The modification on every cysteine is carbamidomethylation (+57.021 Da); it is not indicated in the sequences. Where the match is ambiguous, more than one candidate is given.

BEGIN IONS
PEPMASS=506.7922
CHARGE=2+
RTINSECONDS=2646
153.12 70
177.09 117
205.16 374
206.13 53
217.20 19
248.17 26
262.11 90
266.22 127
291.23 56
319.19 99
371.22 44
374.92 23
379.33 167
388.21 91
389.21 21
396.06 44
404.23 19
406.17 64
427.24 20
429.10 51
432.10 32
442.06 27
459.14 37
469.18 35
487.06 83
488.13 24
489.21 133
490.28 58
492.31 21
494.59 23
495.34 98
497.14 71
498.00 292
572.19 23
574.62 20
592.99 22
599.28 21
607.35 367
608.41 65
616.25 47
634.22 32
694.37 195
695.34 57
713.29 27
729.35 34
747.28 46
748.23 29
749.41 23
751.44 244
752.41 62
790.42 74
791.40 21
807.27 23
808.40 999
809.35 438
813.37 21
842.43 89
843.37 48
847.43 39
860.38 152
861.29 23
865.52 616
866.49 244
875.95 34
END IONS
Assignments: {"y1+ +K[Label:13C(6)]": 153.12, "y2+ +L": 266.22, "y3+ +L": 379.33, "y5+ +VE": 607.35, "y6+ +S": 694.37, "y7+ +G": 751.44, "y8+ +G": 808.40, "y9+ +G": 865.52, "b2+ +FG": 205.16, "b3+ +G": 262.11, "b4+ +G": 319.19, "b5+ +S": 406.17, "b7+ +VE": 634.22, "b8+ +L": 747.28, "b9+ +L": 860.38, "y2-H2O+": 248.17, "y8-H2O+": 790.42, "y9-H2O+": 847.43, "b5-H2O+": 388.21, "b7-H2O+": 616.25, "b8-H2O+": 729.35, "b9-H2O+": 842.43, "a2+": 177.09, "a4+": 291.23, "precursor-H2O++": 498.00, "b5-H2O+ 13C": 389.21, "y5+ 13C": 608.41, "y6+ 13C": 695.34, "y7+ 13C": 752.41, "y8+ 13C": 809.35, "b9-H2O+ 13C": 843.37, "b9+ 13C": 861.29, "y9+ 13C": 866.49}
Top hit: FGGGSVELLK[Label:13C(6)] (prob. 99%)
Calculated mass: 1011.5696 Da
Precursor mass error: +0.2 ppm
Share of listed intensity explained: 82%
Organism: Mus musculus
Measured neutral mass: 1011.570 Da

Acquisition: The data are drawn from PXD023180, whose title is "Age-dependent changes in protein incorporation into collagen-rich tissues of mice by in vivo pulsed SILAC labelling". This one is from Mus musculus. Recorded for this sample: treatment: pulsed SILAC heavy lysine diet. The proteins underwent trypsin digestion. Fragmentation used: CID. Fragment masses are of low resolution, good to about 0.5 m/z.